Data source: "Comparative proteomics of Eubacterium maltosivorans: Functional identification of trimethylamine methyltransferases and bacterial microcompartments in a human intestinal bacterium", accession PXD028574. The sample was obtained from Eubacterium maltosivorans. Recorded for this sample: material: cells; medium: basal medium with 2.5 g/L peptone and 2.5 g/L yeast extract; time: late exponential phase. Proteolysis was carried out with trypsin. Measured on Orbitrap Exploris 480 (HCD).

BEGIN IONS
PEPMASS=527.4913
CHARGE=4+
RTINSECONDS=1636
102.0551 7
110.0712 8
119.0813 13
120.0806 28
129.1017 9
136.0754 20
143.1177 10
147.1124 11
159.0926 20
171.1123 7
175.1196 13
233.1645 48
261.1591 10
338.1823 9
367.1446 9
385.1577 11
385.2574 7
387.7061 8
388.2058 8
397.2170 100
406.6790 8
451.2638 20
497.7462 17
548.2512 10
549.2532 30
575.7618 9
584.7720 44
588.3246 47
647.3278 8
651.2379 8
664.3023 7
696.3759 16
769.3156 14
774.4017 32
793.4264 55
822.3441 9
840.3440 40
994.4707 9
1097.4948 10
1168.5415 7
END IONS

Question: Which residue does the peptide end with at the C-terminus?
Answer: That is arginine (R).

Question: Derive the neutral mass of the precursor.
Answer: A neutral mass of 2105.936 Da follows from (m/z − 1.00728) × 4.

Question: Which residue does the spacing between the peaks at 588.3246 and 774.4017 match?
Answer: That is a gap of 186.0771, so it matches tryptophan (W) (residue mass 186.0793).

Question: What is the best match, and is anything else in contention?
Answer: TQSHEADAVACGYWHLYR 0.99

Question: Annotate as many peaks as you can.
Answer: 102.0551 -> immonium E; 110.0712 -> immonium H; 136.0754 -> immonium Y; 143.1177 -> int. AV-28; 159.0926 -> immonium W; 171.1123 -> int. AV; 175.1196 -> y1; 338.1823 -> y2; 385.1577 -> b7(2+); 387.7061 -> y5(2+); 451.2638 -> y3; 497.7462 -> y7(2+); 549.2532 -> y8(2+); 584.7720 -> y9(2+); 588.3246 -> y4; 769.3156 -> b7; 774.4017 -> y5; 822.3441 -> b8-18; 840.3440 -> b8; 994.4707 -> y7; 1097.4948 -> y8; 1168.5415 -> y9

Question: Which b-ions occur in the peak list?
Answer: b7 and b8.